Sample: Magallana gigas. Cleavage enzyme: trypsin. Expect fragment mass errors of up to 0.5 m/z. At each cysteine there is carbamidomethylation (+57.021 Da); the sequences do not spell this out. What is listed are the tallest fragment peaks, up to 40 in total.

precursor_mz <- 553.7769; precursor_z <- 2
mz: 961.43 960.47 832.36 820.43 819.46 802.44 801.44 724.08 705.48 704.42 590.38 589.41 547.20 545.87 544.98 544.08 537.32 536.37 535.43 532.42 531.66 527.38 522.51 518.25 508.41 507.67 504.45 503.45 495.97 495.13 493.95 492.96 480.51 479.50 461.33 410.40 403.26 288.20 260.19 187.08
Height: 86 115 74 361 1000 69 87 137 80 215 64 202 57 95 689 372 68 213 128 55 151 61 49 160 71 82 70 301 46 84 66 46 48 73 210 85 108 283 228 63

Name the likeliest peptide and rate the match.
TWDDKSVQK 0.99

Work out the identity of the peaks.
461.33: y(4)
589.41: y(5)
704.42: y(6)
819.46: y(7)
410.40: y(7)^2
503.45: y(8)^2
288.20: b(2)
403.26: b(3)
518.25: b(4)
832.36: b(7)
960.47: b(8)
801.44: y(7)-H2O
260.19: a(2)
544.98: precursor-H2O^2
590.38: y(5) isotope
705.48: y(6) isotope
820.43: y(7) isotope
961.43: b(8) isotope